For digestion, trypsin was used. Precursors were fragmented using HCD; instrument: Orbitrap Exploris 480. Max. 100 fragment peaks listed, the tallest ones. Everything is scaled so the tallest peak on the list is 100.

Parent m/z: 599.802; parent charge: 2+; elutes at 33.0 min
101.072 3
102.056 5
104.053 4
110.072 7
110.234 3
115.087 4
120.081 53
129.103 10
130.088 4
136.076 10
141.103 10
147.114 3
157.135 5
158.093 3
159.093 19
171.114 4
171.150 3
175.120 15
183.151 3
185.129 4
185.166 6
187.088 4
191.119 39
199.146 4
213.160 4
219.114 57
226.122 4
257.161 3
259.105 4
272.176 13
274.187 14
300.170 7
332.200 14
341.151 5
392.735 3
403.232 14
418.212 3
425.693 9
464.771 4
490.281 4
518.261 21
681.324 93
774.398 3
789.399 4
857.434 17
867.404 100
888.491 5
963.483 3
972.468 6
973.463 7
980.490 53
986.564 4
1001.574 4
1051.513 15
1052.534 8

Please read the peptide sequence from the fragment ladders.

Precursor m/z = 599.802, charge = 2+, neutral mass = 1197.589 Da.

y ladder as read from the C-terminus, with water plus a proton (19.018) as the base:
y1 175.120: +156.102 = R
y2 274.187: +99.067 = V
y3 403.232: +129.045 = E
y4 518.261: +115.029 = D
y5 681.324: +163.063 = Y
y6 867.404: +186.080 = W
y7 980.490: +113.086 = L/I
What remains between the final y ion and the whole peptide (MH+)? 218.11 = a gap that could be A + F

b ions read from the N-terminal end; the starting point is a proton (1.007):
b2 219.114: +218.107 = a gap that could be A + F
b3 332.200: +113.086 = L/I

From these steps alone: <218.107>LWYDEVR. Read L as L or I.

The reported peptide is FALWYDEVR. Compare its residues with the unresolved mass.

218.107 = FA (calculated 218.106)
The peptide's calculated mass is 1197.582 Da.

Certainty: near certain
Assigned peaks:
  102.06 immonium E
  120.08 immonium F
  136.08 immonium Y
  157.14 internal AL-CO
  158.09 y(1)-NH3+
  159.09 immonium W
  175.12 y(1)+
  185.13 internal AL
  191.12 a(2)+
  219.11 b(2)+
  257.16 y(2)-NH3+
  272.18 internal LW-CO
  274.19 y(2)+
  300.17 internal LW
  332.20 b(3)+
  403.23 y(3)+
  425.69 y(6)-NH3++
  518.26 y(4)+
  681.32 y(5)+
  867.40 y(6)+
  980.49 y(7)+